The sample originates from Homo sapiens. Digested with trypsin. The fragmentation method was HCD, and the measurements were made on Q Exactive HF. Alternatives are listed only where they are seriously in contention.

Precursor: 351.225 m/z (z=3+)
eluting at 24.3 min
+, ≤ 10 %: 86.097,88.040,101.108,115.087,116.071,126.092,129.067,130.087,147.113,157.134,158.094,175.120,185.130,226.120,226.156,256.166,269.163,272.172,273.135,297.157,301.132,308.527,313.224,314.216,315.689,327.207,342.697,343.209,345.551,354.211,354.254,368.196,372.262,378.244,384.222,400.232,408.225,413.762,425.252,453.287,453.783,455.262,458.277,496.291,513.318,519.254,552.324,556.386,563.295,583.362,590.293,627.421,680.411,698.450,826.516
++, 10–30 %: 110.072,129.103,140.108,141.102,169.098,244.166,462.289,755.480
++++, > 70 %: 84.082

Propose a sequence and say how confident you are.
KPAGAAK(prop)KPK 90%

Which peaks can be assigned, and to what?
y1 +K 147.113, y2 +P 244.166, y3 +K 372.262, y4 +K(prop) 556.386, y5 +A 627.421, y5++ 314.216, y7 +GA 755.480, y7++ 378.244, y8 +A 826.516, y8++ 413.762, y9++ +P 462.289, y9+++ 308.527, b2 +KP 226.156, b4 +AG 354.211, b5 +A 425.252, b6 +A 496.291, b7 +K(prop) 680.411, b9++ +KP 453.287, y1-H2O 129.103, y1-NH3 130.087, b4-NH3++ 169.098, b5-NH3 408.225, a1 101.108, precursor-NH3+++ 345.551, PAG internal 226.120, PAGA internal 297.157, PAGAA internal 368.196, immonium K-NH3 84.082